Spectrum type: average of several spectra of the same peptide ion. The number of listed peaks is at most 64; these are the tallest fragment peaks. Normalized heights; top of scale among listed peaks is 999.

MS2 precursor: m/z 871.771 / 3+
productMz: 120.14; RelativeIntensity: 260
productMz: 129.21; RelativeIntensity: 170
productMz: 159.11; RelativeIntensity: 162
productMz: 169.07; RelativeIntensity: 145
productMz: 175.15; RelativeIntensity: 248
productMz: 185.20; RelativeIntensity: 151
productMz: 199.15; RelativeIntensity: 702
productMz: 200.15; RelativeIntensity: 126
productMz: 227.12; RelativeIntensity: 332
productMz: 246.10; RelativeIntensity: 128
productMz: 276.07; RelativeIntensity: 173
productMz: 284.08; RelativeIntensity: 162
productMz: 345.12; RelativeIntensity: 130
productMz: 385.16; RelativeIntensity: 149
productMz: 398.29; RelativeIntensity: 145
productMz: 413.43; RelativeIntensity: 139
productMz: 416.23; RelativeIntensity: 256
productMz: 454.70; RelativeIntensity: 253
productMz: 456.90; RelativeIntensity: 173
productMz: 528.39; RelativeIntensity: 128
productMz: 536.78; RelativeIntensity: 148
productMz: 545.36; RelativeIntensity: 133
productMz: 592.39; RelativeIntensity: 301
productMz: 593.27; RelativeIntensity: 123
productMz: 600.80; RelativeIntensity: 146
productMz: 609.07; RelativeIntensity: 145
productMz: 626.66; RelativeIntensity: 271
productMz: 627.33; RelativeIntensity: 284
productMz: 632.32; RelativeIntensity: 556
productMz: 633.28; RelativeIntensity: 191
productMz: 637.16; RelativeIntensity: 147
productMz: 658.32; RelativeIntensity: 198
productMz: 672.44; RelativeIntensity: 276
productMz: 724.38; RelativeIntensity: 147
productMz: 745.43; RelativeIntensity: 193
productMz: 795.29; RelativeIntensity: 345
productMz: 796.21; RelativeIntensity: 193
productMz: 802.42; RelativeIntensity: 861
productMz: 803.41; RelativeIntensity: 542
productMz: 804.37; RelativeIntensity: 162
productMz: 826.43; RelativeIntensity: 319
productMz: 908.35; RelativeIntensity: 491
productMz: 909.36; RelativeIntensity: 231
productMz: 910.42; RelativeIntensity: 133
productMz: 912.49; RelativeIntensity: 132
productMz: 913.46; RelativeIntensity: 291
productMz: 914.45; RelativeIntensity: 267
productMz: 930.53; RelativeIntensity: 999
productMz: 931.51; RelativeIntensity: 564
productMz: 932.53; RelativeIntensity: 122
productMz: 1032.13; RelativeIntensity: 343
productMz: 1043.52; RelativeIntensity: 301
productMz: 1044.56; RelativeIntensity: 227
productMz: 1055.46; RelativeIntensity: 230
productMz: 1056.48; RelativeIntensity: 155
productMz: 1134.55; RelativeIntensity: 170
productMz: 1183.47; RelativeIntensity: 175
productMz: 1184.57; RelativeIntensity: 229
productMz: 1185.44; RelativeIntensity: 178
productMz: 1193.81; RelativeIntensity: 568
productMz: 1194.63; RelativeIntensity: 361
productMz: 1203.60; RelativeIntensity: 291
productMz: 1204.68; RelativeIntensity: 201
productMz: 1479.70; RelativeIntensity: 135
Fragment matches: y9 at 930.53, y8 at 802.42, a2 at 199.15, y22++ at 1193.81, y9 isotope at 931.51, y6 at 632.32, y8 isotope at 803.41, b2 at 227.12, y10 at 1043.52, y9-NH3 at 913.46, y11 at 1203.60, immonium F at 120.14, y4 at 416.23, y1 at 175.15, y10 isotope at 1044.56, y11 isotope at 1204.68, y7 at 745.43, y6 isotope at 633.28, b11 at 1134.55, y4-H2O at 398.29, y13 at 1479.70, y5 at 545.36, y9-H2O at 912.49
Interpretation: ILPADSEHSAIFQ[Deamidated]C[Carbamidomethyl]IQGLSEGALR
ID confidence: 0.70
Alternatives: ILPADSEHSAIFQC[Carbamidomethyl]IQ[Deamidated]GLSEGALR [0.20]

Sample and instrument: The analysed material came from Zea mays. Tandem mass spectra were obtained by HCD. Fragment masses are of low resolution, good to about 0.5 m/z.